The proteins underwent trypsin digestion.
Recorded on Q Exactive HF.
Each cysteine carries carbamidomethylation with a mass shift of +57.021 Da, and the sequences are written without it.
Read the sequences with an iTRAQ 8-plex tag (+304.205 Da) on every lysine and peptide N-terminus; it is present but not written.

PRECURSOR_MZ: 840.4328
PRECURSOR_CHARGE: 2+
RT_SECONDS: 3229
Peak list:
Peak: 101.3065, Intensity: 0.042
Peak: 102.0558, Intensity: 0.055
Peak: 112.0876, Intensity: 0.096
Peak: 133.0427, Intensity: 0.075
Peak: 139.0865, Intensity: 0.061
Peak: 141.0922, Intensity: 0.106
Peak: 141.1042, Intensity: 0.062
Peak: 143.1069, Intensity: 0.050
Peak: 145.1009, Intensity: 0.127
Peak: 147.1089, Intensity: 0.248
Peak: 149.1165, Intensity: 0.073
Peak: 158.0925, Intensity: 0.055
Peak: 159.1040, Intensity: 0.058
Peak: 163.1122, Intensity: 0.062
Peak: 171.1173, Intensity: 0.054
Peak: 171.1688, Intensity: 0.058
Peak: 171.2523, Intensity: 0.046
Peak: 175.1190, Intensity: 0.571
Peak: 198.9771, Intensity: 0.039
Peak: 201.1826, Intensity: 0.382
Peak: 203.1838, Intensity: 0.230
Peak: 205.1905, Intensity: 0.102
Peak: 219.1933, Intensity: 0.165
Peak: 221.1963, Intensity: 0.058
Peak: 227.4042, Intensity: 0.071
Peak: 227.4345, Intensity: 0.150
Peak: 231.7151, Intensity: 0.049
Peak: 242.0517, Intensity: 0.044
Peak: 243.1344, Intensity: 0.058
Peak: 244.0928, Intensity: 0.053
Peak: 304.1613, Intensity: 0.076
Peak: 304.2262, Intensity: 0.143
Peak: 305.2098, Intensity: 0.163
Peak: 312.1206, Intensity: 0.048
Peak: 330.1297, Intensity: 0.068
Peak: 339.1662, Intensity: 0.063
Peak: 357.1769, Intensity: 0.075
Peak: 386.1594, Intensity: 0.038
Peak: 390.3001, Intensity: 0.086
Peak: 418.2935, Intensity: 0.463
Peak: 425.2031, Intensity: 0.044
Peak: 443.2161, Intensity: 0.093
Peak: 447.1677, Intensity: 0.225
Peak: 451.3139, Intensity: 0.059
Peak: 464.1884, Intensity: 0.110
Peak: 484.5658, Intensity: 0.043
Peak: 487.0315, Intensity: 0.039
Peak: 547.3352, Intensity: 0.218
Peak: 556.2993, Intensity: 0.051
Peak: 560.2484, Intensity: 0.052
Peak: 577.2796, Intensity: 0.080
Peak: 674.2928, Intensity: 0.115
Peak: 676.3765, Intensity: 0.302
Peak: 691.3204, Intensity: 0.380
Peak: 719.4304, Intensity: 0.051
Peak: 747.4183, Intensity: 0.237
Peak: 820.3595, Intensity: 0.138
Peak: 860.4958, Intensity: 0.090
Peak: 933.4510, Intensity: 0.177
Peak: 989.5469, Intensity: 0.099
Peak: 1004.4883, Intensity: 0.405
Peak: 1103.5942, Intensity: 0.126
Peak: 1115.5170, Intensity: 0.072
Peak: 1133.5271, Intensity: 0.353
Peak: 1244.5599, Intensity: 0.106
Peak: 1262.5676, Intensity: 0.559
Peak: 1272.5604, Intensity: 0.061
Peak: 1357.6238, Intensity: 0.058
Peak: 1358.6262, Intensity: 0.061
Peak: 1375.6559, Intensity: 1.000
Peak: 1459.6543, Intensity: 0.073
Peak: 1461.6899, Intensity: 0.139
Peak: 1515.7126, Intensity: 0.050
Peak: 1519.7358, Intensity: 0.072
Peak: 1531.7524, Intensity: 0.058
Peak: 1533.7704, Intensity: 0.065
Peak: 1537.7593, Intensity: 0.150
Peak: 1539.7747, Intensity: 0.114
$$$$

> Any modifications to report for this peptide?
No, none.

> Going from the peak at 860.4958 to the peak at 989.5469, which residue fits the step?
A gap of 129.0511 fits glutamate (E), residue mass 129.0426.

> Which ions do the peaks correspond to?
* 102.0558 = imm(E)
* 112.0876 = imm(R-NH3)
* 133.0427 = imm(C(cam))
* 158.0925 = y1-NH3
* 175.1190 = y1
* 243.1344 = LE internal
* 244.0928 = EN internal
* 304.1613 = y2
* 305.2098 = tag ion
* 312.1206 = EEA-H2O internal
* 330.1297 = EEA internal
* 339.1662 = LEN-H2O internal
* 357.1769 = LEN internal
* 390.3001 = a1
* 418.2935 = b1
* 443.2161 = EEAL internal
* 447.1677 = y3-NH3
* 464.1884 = y3
* 547.3352 = b2
* 560.2484 = y4-NH3
* 577.2796 = y4
* 674.2928 = y5-NH3
* 676.3765 = b3
* 691.3204 = y5
* 747.4183 = b4
* 820.3595 = y6
* 860.4958 = b5
* 933.4510 = y7
* 989.5469 = b6
* 1004.4883 = y8
* 1103.5942 = b7
* 1115.5170 = y9-H2O
* 1133.5271 = y9
* 1244.5599 = y10-H2O
* 1262.5676 = y10

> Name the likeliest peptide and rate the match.
LEEALENLCER [99%]